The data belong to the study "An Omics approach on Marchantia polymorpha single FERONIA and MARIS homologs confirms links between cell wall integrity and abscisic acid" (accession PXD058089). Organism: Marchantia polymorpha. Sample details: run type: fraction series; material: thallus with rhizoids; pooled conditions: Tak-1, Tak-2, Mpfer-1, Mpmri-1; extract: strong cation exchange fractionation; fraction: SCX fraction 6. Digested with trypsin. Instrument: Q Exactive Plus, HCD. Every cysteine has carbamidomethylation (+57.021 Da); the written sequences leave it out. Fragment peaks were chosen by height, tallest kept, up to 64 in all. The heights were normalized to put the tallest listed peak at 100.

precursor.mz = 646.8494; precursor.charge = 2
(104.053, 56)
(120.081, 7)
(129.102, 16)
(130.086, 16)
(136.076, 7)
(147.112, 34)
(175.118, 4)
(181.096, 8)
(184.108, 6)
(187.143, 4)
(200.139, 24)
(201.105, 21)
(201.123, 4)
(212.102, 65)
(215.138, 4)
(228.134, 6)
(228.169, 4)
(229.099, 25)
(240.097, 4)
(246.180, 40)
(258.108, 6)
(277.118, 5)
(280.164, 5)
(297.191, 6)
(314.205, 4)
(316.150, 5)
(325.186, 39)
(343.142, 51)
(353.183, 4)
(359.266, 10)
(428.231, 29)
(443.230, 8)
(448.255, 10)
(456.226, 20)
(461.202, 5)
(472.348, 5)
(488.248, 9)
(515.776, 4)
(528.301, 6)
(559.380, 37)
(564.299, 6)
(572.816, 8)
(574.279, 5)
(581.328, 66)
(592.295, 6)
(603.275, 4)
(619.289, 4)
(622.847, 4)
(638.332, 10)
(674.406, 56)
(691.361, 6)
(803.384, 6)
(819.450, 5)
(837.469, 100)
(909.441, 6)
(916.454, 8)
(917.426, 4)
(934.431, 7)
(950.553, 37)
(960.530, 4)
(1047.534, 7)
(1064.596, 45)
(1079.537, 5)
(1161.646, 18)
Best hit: MPNIYN(+0.98)SLIVK - 99%
Modifications: deamidation on N6; Elemental formula: C59H97N13O17S; Calculated monoisotopic mass: 1291.6846 Da; Error: -0.3 ppm; Explained intensity: 85%; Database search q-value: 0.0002; Protein: ATP synthase subunit beta, chloroplastic (atpB, P06284); Location: 38-48; Observed mass: 1291.684 Da; Order not fixed by the main ion series: none
Annotated peaks: imm. M 104.05 | y1-H2O+ 129.10 | y1-NH3+ 130.09 | imm. Y 136.08 | y1+ 147.11 | int(PN-CO) 184.11 | int(NI-CO) 200.14 | a2+ 201.11 | int(SL) 201.12 | int(PN) 212.10 | int(NI) 228.13 | y2-H2O+ 228.17 | b2+ 229.10 | y2+ 246.18 | int(SLI) 314.21 | int(N(+0.98)SL) 316.15 | int(PNI) 325.19 | b3+ 343.14 | y3+ 359.27 | a4+ 428.23 | b4+ 456.23 | y4+ 472.35 | int(PNIY) 488.25 | y5+ 559.38 | y10-NH3++ 572.82 | y10++ 581.33 | int(PNIYN(+0.98)) 603.28 | b5+ 619.29 | precursor-NH3++ 638.33 | y6+ 674.41 | y7+ 837.47 | b8+ 934.43 | y8+ 950.55 | y9+ 1064.60 | y10+ 1161.65